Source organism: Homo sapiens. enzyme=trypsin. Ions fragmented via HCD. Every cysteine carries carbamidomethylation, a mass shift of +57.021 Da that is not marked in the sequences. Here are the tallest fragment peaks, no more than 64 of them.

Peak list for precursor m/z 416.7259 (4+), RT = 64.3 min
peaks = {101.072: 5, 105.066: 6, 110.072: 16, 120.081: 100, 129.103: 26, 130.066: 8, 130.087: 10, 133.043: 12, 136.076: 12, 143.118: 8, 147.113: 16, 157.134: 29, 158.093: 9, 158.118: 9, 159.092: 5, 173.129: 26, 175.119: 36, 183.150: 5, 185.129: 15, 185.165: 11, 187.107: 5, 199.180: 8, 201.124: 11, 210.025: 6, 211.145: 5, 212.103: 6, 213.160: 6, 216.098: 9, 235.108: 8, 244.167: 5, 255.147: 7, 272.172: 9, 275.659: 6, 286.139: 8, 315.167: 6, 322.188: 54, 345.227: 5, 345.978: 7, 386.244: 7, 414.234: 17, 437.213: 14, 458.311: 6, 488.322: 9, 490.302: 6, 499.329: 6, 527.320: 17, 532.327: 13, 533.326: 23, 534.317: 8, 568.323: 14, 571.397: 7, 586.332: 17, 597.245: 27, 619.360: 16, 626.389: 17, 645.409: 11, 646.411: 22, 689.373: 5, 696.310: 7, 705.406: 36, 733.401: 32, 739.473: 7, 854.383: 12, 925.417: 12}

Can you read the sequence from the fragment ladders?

Precursor m/z 416.7259 at 4+ works out to 1662.874 Da neutral mass.

y ladder as read from the C-terminus, with water plus a proton (19.018) as the base:
y1 175.119: +156.101 = R
y2 322.188: +147.069 = F
y3 437.213: +115.025 = D
y4 597.245: +160.032 = C(+57.02)
y5 696.310: +99.065 = V
y7 854.383: +158.073 = maybe A + S, or G + T; order not shown
y8 925.417: +71.034 = A
End of the y ladder to MH+: 738.46 = residues left unassigned

b ions, from the N-terminus, starting at a proton (1.007):
b(n) 315.167: +314.160 = maybe K + W; order not shown
b(n) 414.234: +99.067 = V
b(n) 527.320: +113.086 = L/I
b(n) 626.389: +99.069 = V
b(n) 739.473: +113.084 = L/I

The steps fix [314.160 Da]VLVLA[158.073 Da]VCDFR, where a mass stands for residues that they leave open. Each L may be isoleucine.

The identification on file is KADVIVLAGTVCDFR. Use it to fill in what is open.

KAD weighs 314.159, for the gap of 314.160.
GT weighs 158.069, for the gap of 158.073.
The whole peptide comes to 1662.876 Da, against 1662.874 measured.

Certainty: 0.99
Peak annotations: 175.119 [y1], 322.188 [y2], 437.213 [y3], 597.245 [y4], 696.310 [y5], 854.383 [y7], 925.417 [y8], 315.167 [b3], 414.234 [b4], 527.320 [b5], 626.389 [b6], 739.473 [b7], 158.093 [y1-NH3], 286.139 [internal ADV], 120.081 [immonium F], 133.043 [immonium C(cam)]